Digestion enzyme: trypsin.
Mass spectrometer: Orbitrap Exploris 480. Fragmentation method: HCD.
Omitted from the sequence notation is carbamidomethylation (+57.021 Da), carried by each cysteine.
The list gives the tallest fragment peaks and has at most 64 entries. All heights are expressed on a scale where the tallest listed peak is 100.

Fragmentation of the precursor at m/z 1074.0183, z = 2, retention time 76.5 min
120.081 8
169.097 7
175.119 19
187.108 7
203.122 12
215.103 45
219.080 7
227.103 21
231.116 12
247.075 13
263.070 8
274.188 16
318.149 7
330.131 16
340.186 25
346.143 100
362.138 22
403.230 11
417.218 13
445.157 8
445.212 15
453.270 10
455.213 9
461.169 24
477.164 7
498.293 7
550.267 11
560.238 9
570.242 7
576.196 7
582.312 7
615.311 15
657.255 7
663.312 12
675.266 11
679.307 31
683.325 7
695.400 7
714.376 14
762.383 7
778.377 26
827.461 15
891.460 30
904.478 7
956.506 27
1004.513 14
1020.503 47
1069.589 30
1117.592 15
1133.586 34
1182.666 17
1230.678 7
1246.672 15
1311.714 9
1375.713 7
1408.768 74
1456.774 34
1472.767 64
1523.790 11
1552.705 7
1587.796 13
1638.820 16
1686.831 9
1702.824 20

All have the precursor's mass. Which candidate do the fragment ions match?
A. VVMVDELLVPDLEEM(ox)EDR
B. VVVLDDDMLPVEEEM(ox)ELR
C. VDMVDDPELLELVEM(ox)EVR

Answer: C
Count the b and y ions that match: 1 for A, 1 for B and 19 for C.

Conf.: very strong
Fragment ions:
175.119,y1 +R
274.188,y2 +V
403.230,y3 +E
550.267,y4 +M(ox)
679.307,y5 +E
778.377,y6 +V
891.460,y7 +L
1020.503,y8 +E
1133.586,y9 +L
1246.672,y10 +L
1375.713,y11 +E
1472.767,y12 +P
1587.796,y13 +D
1702.824,y14 +D
215.103,b2 +VD
346.143,b3 +M
445.212,b4 +V
560.238,b5 +D
675.266,b6 +D
615.311,y5-CH4SO
714.376,y6-CH4SO
827.461,y7-CH4SO
956.506,y8-CH4SO
1069.589,y9-CH4SO
1182.666,y10-CH4SO
1311.714,y11-CH4SO
1408.768,y12-CH4SO
1523.790,y13-CH4SO
1638.820,y14-CH4SO
657.255,b6-H2O
187.108,a2
318.149,a3
417.218,a4
203.122,internal MV-CO
219.080,internal DM-CO
227.103,internal PE
231.116,internal MV
247.075,internal DM
330.131,internal VDD
340.186,internal PEL
453.270,internal PELL
455.213,internal DPEL
461.169,internal DMVD
582.312,internal PELLE
695.400,internal PELLEL